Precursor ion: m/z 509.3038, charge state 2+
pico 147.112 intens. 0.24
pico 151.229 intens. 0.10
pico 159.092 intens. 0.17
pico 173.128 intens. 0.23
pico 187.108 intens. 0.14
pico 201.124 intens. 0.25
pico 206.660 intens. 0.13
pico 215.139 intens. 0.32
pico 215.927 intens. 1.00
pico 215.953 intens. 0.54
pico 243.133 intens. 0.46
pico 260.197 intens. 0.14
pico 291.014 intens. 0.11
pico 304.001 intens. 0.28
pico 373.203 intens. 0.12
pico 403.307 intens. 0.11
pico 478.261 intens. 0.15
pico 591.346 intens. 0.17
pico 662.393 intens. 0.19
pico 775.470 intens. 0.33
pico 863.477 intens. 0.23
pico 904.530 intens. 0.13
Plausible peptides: {"LELALSMIK": "99%"}
Monoisotopic mass: 1016.5940 Da; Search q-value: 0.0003; Source protein: Phosphodiesterase 4D interacting protein (PDE4DIP, A0A3Q1LKW4); Protein positions: 287-295; Organism: Bos taurus; Order taken from the database: S6-M7
Labelled peaks: y1 at 147.112; a2 at 215.139; b2 at 243.133; y2 at 260.197; y4 at 478.261; y5 at 591.346; y6 at 662.393; y7 at 775.470; y8 at 904.530

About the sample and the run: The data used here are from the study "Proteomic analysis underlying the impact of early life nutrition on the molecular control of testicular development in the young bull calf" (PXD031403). The sample is from Bos taurus. Experimental condition: material: testes parenchyma. Protease: trypsin. Tandem mass spectra were obtained on Q Exactive by means of HCD fragmentation.